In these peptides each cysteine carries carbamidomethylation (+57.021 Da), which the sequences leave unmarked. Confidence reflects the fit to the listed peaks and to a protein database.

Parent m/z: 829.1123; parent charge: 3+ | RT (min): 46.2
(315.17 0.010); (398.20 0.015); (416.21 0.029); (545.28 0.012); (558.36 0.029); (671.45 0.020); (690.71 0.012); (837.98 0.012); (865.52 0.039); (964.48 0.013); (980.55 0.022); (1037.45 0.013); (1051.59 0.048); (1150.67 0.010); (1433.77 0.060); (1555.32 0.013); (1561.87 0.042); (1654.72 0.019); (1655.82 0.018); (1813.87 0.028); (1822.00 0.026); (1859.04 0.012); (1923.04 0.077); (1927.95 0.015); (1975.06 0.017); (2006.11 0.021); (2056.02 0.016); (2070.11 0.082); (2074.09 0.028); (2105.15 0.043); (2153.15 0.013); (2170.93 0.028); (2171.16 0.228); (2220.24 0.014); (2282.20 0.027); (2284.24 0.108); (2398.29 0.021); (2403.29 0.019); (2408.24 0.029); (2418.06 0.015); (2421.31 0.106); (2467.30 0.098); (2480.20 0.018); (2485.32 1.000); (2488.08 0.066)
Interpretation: SNITFTM[Oxidation]IKPDAVADGHIGAILGK
Reliability: 99%
Mods: oxidation on M7; Chemical formula: C110H181N29O34S; Theoretical neutral mass: 2484.3046 Da; Bonds covered: 17 of 23; Protein: Nucleoside diphosphate kinase (ndk, A0A3M7TFE8); Position in protein: 2-25; Species: Chryseobacterium nematophagum; Measured neutral mass: 2484.315 Da
Identified fragments: {"2485.32": "precursor", "2171.16": "y21", "2284.24": "y22", "2070.11": "y20", "1923.04": "y19", "1433.77": "y15", "1051.59": "y11", "1561.87": "y16", "865.52": "y9", "558.36": "y6", "416.21": "b4", "2282.20": "b22", "1822.00": "y18", "980.55": "y10", "2398.29": "y23", "2006.11": "y20-CH4SO", "671.45": "y7", "2056.02": "b20", "1927.95": "b18", "398.20": "b4-H2O", "2220.24": "y22-CH4SO", "2153.15": "y21-H2O", "964.48": "b18^2", "1859.04": "y19-CH4SO", "837.98": "y17^2", "545.28": "b5-H2O", "315.17": "b3", "1150.67": "y12"}

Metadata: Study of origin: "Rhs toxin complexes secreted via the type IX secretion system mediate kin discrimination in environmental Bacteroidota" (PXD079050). organism=Chryseobacterium nematophagum. The sample: material: culture supernatant (secreted proteins); time: overnight culture; extract: TCA precipitation. The enzyme used for digestion was trypsin. Acquisition was done on timsTOF HT.